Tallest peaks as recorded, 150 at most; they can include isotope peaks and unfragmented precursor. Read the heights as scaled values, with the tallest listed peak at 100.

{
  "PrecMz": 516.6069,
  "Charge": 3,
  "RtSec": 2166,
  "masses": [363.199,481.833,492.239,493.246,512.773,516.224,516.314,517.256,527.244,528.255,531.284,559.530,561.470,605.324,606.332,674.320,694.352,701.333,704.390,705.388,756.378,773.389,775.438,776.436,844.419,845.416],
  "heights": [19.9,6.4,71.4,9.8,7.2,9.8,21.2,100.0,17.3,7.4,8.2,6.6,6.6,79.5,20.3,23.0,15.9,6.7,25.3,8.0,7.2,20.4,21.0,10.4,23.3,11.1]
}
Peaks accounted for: 363.20 y3, 492.24 y4, 493.25 y4 isotope, 527.24 b5, 605.32 y5, 606.33 y5 isotope, 674.32 b6, 704.39 y6, 705.39 y6 isotope, 773.39 b7, 775.44 y7, 776.44 y7 isotope, 844.42 b8, 845.42 b8 isotope
Match: SPDQVFVAVLESTR (0.99)
Modifications: none
Chemical formula: C68H110N18O23
Monoisotopic mass: 1546.7991 Da
Error: -0.2 ppm
Intensity explained: 64%
Bond coverage: 7 of 13
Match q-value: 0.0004
Residues the ladder does not order: S1-V5, S12-R14

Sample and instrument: Organism of origin: Myxococcus xanthus. Experimental condition: material: cells; treatment: biotin 100 µM and cephalexin 35 µg/ml; time: 4 h; medium: 1% CTT liquid medium; extract: streptavidin enrichment of biotinylated proteins, on-bead tryptic digest. Digestion: trypsin. The peptide ions were fragmented by HCD; the mass spectrometer was Orbitrap Exploris 480.